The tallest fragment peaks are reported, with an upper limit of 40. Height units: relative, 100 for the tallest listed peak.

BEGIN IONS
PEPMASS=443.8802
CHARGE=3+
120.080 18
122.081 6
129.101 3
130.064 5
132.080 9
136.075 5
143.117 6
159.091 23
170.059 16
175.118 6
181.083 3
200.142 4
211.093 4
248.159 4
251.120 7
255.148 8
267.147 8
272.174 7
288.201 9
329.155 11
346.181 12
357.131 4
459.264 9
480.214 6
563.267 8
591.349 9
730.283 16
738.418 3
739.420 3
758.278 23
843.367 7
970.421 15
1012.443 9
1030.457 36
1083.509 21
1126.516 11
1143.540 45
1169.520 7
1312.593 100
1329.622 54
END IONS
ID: WLAYGEIINGR, carrying a calcium ion in place of two protons (+37.947 Da) at an undetermined site
Match probability: 0.90
Interpreted peaks: parent at 1329.622; y10 at 1143.540; y9 at 1030.457; Imm-W at 159.091; b6 at 758.278; a6 at 730.283; y3 at 346.181; y10-NH3 at 1126.516; y3-NH3 at 329.155; y4 at 459.264; y9-H2O at 1012.443; y10-H2O^2+ at 563.267; a2 at 272.174; y8^2+ at 480.214; y1 at 175.118; Imm-Y at 136.075

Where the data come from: The sample was obtained from Arabidopsis thaliana. Conditions of this sample: strain: Col-0; extract: anti-YFP co-immunoprecipitate. Proteins were proteolysed with trypsin. Analysis was carried out on Q Exactive. Processing: isotope clusters collapsed and converted to charge 1; other peaks left as measured.